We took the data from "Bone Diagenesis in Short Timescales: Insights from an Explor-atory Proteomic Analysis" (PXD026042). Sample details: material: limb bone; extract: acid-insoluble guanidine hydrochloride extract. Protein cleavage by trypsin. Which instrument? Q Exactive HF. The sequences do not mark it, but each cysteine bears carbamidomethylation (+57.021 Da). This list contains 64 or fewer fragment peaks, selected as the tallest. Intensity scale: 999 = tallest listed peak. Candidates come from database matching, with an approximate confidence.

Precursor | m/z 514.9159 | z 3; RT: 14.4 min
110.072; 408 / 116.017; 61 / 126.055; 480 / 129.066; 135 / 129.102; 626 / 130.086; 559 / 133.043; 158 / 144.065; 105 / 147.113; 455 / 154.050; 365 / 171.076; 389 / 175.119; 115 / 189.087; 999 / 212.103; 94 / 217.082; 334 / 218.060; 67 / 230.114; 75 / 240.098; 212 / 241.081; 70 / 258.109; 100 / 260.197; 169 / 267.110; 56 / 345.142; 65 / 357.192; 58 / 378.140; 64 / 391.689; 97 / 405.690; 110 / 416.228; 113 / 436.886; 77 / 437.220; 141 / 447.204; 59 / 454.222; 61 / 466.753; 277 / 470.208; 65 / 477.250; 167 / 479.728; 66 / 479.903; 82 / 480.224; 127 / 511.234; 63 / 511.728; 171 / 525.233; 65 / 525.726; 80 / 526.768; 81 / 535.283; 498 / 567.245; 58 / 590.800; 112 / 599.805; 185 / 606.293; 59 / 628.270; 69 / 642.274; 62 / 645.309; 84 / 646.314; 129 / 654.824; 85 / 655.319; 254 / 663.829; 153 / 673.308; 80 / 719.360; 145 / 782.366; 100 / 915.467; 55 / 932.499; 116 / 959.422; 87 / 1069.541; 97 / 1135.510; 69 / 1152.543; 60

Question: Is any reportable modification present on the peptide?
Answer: Modifications to report: none.

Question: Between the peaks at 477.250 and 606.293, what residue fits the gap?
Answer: With a residue mass of 129.043, glutamate (E) matches the gap of 129.043.

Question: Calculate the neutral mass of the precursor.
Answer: In daltons, 1541.726, from (m/z − 1.00728) × 3.

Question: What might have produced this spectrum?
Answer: SEQEHGRLEGCLK
Estimated probability: 99%
Other contenders: -

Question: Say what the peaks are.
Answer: imm(H) at 110.07, y1-H2O+ at 129.10, y1-NH3+ at 130.09, imm(C(cam)) at 133.04, y1+ at 147.11, a2+ at 189.09, b2+ at 217.08, int(GC) at 218.06, int(EQ-CO) at 230.11, int(EQ-H2O) at 240.10, int(EQ) at 258.11, y2+ at 260.20, int(EH) at 267.11, b3+ at 345.14, y8++ at 466.75, y4+ at 477.25, b9-NH3++ at 525.23, y9-NH3++ at 526.77, y9++ at 535.28, y10-H2O++ at 590.80, y10++ at 599.81, y5+ at 606.29, b11++ at 642.27, y11-H2O++ at 654.82, y11-NH3++ at 655.32, y11++ at 663.83, y8-NH3+ at 915.47, y8+ at 932.50

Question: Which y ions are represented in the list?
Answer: y1, y2, y4, y5, y8, y9, y10 and y11.

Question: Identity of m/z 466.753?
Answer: m/z 466.753 = y8++; the last 8 residues (GRLEGCLK), charge 2+.

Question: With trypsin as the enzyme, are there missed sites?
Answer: The number of missed sites is 1: after R7.

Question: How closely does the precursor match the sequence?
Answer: Using the theoretical m/z of 514.9158, one obtains an error of +0.1 ppm.